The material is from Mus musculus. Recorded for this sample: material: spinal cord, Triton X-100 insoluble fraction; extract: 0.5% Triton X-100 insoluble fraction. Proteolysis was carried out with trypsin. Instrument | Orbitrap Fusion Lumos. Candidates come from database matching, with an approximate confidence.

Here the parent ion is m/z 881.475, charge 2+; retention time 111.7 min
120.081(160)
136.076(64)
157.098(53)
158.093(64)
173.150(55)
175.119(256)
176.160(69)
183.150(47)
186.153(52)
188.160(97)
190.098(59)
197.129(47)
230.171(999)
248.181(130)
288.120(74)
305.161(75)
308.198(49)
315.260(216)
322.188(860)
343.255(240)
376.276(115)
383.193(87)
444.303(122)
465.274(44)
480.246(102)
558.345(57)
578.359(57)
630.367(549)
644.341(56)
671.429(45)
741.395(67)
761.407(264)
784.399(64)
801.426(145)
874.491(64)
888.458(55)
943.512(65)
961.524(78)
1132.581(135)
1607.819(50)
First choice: (tmt)-LTADMISPPLGDFR
Confidence in the match: confident, 99%
Formula: C76[13C]4H129N18[15N]O23S; Calculated monoisotopic mass: 1760.9334 Da; Explained intensity: 80%; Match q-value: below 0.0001; Source protein: Cdc42 effector protein 1 (Cdc42ep1, Q91W92); Location: 33-46; Protein's organism: Mus musculus; Residues the ladder does not order: A3-D4, P8-D12
Peak annotations:
* 120.081 = Imm-F
* 158.093 = y1-NH3
* 175.119 = y1
* 230.171 = intact tag
* 288.120 = int(TAD)
* 305.161 = y2-NH3
* 308.198 = int(PPL)
* 315.260 = a1
* 322.188 = y2
* 343.255 = b1
* 383.193 = int(PLGD)
* 444.303 = b2
* 480.246 = int(PPLGD)
* 630.367 = b4
* 761.407 = b5
* 784.399 = y7-NH3
* 801.426 = y7
* 874.491 = b6
* 888.458 = y8
* 943.512 = b7-H2O
* 961.524 = b7
* 1132.581 = y10